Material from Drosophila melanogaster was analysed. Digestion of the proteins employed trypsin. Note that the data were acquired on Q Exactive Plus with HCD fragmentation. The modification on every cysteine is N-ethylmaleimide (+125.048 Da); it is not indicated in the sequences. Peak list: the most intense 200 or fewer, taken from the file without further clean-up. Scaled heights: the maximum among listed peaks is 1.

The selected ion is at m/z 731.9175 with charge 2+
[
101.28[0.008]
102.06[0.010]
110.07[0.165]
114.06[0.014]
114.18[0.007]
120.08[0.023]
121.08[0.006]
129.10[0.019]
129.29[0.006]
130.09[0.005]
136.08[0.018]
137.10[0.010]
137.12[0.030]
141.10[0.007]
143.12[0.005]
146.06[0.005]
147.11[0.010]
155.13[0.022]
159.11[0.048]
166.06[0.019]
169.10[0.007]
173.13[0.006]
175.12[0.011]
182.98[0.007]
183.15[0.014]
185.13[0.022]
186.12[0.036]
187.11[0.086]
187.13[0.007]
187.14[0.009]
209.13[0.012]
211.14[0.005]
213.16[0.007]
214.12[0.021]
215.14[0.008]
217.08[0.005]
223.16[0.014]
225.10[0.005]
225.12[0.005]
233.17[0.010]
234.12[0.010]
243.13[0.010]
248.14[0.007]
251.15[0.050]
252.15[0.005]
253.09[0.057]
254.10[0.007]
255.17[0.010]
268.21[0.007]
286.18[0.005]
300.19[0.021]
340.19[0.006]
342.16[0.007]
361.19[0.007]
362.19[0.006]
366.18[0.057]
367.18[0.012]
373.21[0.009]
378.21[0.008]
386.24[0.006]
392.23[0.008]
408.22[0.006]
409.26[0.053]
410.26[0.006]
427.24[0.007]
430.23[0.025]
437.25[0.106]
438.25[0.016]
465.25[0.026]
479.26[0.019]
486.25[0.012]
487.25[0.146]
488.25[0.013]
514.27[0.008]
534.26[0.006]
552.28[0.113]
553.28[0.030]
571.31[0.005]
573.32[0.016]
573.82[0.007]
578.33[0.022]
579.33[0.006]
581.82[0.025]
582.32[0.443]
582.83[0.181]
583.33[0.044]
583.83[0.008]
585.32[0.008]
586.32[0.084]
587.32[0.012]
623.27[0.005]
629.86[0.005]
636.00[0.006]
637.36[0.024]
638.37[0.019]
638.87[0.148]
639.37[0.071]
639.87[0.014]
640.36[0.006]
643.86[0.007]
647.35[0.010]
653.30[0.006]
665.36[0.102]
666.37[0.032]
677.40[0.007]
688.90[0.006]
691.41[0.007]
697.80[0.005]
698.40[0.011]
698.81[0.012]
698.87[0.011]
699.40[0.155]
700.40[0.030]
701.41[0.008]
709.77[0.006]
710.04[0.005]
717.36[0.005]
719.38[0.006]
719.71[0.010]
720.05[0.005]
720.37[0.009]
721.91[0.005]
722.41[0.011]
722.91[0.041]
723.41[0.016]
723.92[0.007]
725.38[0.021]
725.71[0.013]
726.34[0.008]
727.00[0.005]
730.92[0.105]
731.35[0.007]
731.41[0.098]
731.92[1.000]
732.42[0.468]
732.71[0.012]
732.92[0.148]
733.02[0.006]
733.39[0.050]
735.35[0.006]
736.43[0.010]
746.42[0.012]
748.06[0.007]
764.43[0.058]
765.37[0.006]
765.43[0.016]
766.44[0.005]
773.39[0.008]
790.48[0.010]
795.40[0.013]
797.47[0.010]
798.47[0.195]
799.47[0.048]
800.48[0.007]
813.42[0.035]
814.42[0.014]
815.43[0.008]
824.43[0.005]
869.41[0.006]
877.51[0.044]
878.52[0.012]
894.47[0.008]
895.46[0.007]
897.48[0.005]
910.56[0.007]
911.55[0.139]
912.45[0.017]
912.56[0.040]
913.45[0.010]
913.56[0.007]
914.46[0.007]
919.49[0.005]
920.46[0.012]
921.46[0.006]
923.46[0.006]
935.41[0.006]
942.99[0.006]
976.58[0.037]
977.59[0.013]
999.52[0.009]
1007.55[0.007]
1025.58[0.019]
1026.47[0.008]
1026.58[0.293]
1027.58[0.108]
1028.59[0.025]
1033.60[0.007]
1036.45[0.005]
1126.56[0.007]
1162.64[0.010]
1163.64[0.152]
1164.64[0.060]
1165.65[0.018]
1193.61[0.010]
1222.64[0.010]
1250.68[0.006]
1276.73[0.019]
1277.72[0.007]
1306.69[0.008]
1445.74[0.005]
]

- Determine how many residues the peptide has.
  The peptide is 14 residues long.

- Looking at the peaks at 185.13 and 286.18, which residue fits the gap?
  Spacing 101.05 -> threonine (T), residue mass 101.05.

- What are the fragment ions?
  731.92: parent 2+
732.42: parent 2+ isotope
582.32: y11 2+
1026.58: y10
798.47: y8
582.83: y11 2+ isotope
110.07: immonium H
699.40: y7
1163.64: y11
732.92: parent 2+ 2nd isotope
638.87: y12 2+
487.25: y5
911.55: y9
552.28: b5
1027.58: y10 isotope
437.25: b4
665.36: b6
187.11: b2
586.32: y6
639.37: y12 2+ isotope
1164.64: y11 isotope
764.43: b7
253.09: int. HD
366.18: int. IHD
409.26: a4
251.15: int. IH
159.11: a2
799.47: y8 isotope
877.51: b8
583.33: y11 2+ 2nd isotope
722.91: parent-H2O 2+
912.56: y9 isotope
976.58: b9
666.37: b6 isotope
700.40: y7 isotope
553.28: b5 isotope
465.25: int. VIHD
430.23: y4
1028.59: y10 2nd isotope
637.36: a6
185.13: y1
300.19: b3
214.12: int. VGG
638.37: a6 isotope
479.26: int. IHDI
1276.73: y12
1165.65: y11 2nd isotope
723.41: parent-H2O 2+ isotope
765.43: b7 isotope
438.25: b4 isotope
573.32: y11-H2O 2+
223.16: int. IH-CO
639.87: y12 2+ 2nd isotope
488.25: y5 isotope
977.59: b9 isotope
878.52: b8 isotope
587.32: y6 isotope
367.18: int. IHD isotope
746.42: b7-H2O
647.35: b6-H2O
736.43: a7
373.21: y3
583.83: y11 2+ 3rd isotope
701.41: y7 2nd isotope
169.10: b2-H2O
573.82: y11-H2O 2+ isotope
254.10: int. HD isotope
800.48: y8 2nd isotope
1033.60: b10
213.16: int. VI
913.56: y9 2nd isotope
723.92: parent-H2O 2+ 2nd isotope
1277.72: y12 isotope
410.26: a4 isotope
534.26: b5-H2O
766.44: b7 2nd isotope
252.15: int. IH isotope
286.18: y2
629.86: y12-H2O 2+
225.10: int. HD-CO

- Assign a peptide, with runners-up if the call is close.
  SVIHDIVLVGGSTR(+10) (prob. 99%)